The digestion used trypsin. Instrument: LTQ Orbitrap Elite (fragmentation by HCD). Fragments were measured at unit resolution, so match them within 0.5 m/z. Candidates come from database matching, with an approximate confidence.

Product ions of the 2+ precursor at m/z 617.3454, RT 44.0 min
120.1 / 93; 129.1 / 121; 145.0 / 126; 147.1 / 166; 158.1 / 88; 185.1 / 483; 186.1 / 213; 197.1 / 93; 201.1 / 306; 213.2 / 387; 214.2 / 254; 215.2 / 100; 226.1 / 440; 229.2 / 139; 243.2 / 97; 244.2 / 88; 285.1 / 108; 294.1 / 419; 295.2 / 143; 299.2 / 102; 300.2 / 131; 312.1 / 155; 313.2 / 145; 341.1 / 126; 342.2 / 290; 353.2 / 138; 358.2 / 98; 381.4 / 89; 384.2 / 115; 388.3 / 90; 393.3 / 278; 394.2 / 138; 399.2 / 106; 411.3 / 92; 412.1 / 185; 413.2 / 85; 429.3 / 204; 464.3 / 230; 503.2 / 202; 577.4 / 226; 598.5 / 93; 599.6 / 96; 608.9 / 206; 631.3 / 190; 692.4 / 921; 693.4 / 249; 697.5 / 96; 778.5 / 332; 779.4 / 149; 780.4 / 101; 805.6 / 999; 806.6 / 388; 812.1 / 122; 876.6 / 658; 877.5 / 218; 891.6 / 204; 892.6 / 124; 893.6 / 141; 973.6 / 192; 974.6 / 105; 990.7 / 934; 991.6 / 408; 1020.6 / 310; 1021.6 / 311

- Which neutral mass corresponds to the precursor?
  1232.676 Da, where the mass equals 2 times (m/z − 1.00728).

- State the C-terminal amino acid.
  Lysine, symbol K.

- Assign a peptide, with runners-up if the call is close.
  GSVNAIDLAVFK
How sure: 0.99

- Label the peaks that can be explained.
    120.1 imm F
  129.1 y1-H2O
  145.0 b2
  147.1 y1
  226.1 b3-H2O
  244.2 b3
  294.1 y2
  341.1 b4-NH3
  358.2 b4
  393.3 y3
  411.3 b5-H2O
  412.1 b5-NH3
  429.3 b5
  464.3 y4
  577.4 y5
  692.4 y6
  693.4 y6 M+1
  805.6 y7
  806.6 y7 M+1
  876.6 y8
  877.5 y8 M+1
  990.7 y9
  991.6 y9 M+1